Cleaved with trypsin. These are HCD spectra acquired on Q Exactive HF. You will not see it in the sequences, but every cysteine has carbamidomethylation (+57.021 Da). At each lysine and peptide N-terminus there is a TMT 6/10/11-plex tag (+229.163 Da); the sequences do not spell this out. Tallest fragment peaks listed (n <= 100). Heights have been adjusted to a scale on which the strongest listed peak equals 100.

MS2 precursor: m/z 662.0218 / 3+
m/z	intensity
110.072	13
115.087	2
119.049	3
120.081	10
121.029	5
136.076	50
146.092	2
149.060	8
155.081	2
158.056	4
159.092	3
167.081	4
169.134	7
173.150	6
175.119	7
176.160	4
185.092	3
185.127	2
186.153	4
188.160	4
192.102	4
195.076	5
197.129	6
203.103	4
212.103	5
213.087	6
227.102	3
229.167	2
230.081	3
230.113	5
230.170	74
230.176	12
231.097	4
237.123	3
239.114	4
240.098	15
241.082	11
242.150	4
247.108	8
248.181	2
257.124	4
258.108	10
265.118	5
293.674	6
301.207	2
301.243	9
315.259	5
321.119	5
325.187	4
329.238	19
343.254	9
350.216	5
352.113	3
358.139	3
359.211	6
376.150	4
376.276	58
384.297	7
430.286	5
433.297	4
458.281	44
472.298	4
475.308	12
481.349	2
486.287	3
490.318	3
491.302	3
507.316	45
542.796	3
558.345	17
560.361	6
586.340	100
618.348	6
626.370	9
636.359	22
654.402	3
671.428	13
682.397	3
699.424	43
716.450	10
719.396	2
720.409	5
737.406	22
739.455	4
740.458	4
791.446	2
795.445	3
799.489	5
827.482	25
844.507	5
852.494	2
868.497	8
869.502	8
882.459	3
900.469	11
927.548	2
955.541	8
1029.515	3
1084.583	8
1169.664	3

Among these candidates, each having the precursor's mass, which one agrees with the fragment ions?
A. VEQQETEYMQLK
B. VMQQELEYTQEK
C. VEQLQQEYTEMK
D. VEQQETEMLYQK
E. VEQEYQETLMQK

Answer C: VEQLQQEYTEMK.

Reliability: confident, 99%
Interpreted peaks:
ion	m/z
imm. Y	136.076
internal TE-CO	203.103
internal TE-H2O	213.087
internal EQ-CO	230.113
intact tag	230.170
internal TE	231.097
internal YT-CO	237.123
internal EQ-H2O	240.098
internal QL	242.150
internal YT-H2O	247.108
internal QQ	257.124
internal EQ	258.108
internal YT	265.118
a1	301.243
b1	329.238
y1	376.276
a2	430.286
b2	458.281
y2	507.316
a3	558.345
b3	586.340
y3-H2O	618.348
y3	636.359
a4	671.428
b4-NH3	682.397
b4	699.424
y4-H2O	719.396
y4	737.406
a5	799.489
b5	827.482
y5-H2O	882.459
y5	900.469
a6	927.548
b6	955.541
y6	1029.515
b7	1084.583